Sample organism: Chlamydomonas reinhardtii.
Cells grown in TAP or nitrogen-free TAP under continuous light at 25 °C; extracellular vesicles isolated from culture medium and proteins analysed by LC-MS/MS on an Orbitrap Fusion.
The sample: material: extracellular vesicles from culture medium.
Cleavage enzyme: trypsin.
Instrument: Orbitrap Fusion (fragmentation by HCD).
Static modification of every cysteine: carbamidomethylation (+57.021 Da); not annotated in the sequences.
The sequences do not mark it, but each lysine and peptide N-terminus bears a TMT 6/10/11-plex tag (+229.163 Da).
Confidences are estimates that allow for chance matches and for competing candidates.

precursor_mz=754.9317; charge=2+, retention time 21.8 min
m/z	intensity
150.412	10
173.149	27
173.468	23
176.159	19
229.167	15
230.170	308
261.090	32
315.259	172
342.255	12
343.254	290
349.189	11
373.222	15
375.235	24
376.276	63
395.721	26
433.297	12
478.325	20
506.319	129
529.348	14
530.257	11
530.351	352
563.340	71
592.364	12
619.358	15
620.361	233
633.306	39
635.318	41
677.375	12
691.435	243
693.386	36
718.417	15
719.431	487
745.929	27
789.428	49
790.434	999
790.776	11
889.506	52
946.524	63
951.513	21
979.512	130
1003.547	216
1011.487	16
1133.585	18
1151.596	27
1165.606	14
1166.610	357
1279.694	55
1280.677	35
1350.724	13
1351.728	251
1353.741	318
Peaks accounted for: 376.28 -> y(1) +K, 433.30 -> y(2) +G, 530.35 -> y(3) +P, 693.39 -> y(4) +M(diox), 790.43 -> y(5) +P, 395.72 -> y(5)++, 889.51 -> y(6) +V, 946.52 -> y(7) +G, 1003.55 -> y(8) +G, 1166.61 -> y(9) +Y, 343.25 -> b(1) +I, 506.32 -> b(2) +Y, 563.34 -> b(3) +G, 620.36 -> b(4) +G, 719.43 -> b(5) +V, 979.51 -> b(7) +PM(diox), 1133.59 -> b(9) +PG, 315.26 -> a(1), 478.33 -> a(2), 592.36 -> a(4), 691.44 -> a(5), 951.51 -> a(7), 745.93 -> p-H2O++, 261.09 -> internal PM(diox), 230.17 -> whole tag
Proposed peptide: IYGGVPM(diox)PGK (probable, 90%)
Elemental formula: C63[13C]8H115N13[15N]2O18S
Monoisotopic mass: 1507.8474 Da
Matched intensity: 80%
Cleavages seen: 9 of 9
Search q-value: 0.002
Protein match: Fungal lipase-type domain-containing protein (CHLRE_09g390615v5, A0A2K3DE56)
Residues: 283-292
Organism: Chlamydomonas reinhardtii
Neutral mass: 1507.849 Da